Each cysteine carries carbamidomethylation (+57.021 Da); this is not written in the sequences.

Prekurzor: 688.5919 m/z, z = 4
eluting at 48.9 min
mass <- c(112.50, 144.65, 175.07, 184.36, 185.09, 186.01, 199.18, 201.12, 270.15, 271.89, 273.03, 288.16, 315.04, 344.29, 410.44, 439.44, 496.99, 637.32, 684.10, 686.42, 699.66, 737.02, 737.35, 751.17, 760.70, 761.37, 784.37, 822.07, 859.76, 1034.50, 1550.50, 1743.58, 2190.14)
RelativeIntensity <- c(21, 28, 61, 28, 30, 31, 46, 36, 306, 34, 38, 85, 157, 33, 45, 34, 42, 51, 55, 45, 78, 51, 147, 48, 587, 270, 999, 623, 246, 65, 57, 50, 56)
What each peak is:
737.02: y18^3+
760.70: y19^3+ +A
784.37: y20^3+ +A
822.07: y21^3+ +L
175.07: b2 +SS
288.16: b3 +L
1034.50: b19^2+
859.76: b23^3+
270.15: b3-H2O
684.10: parent-H2O^4+
201.12: int(SL)
Peptide call: SSLLAALDEERPGRQEDAEYQAFR 0.90
Mods: none; Intensity explained: 69%; Backbone bonds with an ion: 7 of 23; Source protein: Zinc finger CCCH-type with G patch domain-containing protein (ZGPAT, Q8N5A5); Position in protein: 60-83; Taxon: Homo sapiens; Observed mass: 2750.338 Da; Stretches of unproven order: L7-E19, Y20-F23

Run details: This sample is of Homo sapiens origin. The protein sample was treated with trypsin for digestion. Note that fragmentation was by HCD.